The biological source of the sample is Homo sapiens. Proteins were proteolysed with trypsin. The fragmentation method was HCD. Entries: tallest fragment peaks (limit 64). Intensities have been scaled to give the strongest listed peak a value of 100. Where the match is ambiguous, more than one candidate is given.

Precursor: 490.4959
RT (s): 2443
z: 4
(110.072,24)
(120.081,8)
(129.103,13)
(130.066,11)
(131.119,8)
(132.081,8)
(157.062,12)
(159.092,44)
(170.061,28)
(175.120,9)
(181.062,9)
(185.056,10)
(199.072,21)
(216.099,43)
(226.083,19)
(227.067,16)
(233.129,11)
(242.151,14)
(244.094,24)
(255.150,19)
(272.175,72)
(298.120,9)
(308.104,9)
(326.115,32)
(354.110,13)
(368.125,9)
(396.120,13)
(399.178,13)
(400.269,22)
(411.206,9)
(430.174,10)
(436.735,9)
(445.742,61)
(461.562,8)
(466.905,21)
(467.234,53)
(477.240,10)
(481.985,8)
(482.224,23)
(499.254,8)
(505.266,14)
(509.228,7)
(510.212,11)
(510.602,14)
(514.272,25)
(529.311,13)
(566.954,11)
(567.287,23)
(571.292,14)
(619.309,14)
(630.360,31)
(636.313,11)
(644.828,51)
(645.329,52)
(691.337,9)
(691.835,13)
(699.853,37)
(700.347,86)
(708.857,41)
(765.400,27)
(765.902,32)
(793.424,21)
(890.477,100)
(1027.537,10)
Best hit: NEWIQFNHPYTEKPR
Match probability: 0.99
Modified residues: none; Calculated mass: 1957.9435 Da; Explained intensity: 70%; Bonds covered: 13 of 14; Protein's organism: Homo sapiens; Precursor neutral mass: 1957.954 Da; Order taken from the database: N1-E2
Identified fragments:
  175.120 y1 +R
  272.175 y2 +P
  400.269 y3 +K
  529.311 y4 +E
  630.360 y5 +T
  793.424 y6 +Y
  890.477 y7 +P
  445.742 y7^2
  1027.537 y8 +H
  514.272 y8^2
  571.292 y9^2 +N
  644.828 y10^2 +F
  708.857 y11^2 +Q
  765.400 y12^2 +I
  510.602 y12^3
  244.094 b2 +NE
  430.174 b3 +W
  255.150 y2-NH3
  436.735 y7-H2O^2
  505.266 y8-H2O^2
  636.313 y10-NH3^2
  699.853 y11-H2O^2
  700.347 y11-NH3^2
  226.083 b2-H2O
  227.067 b2-NH3
  216.099 a2
  242.151 int. IQ
  399.178 int. FNH
  619.309 int. PYTEK
  110.072 imm(H)
  120.081 imm(F)
  159.092 imm(W)
  645.329 y10^2 13C
  765.902 y12^2 13C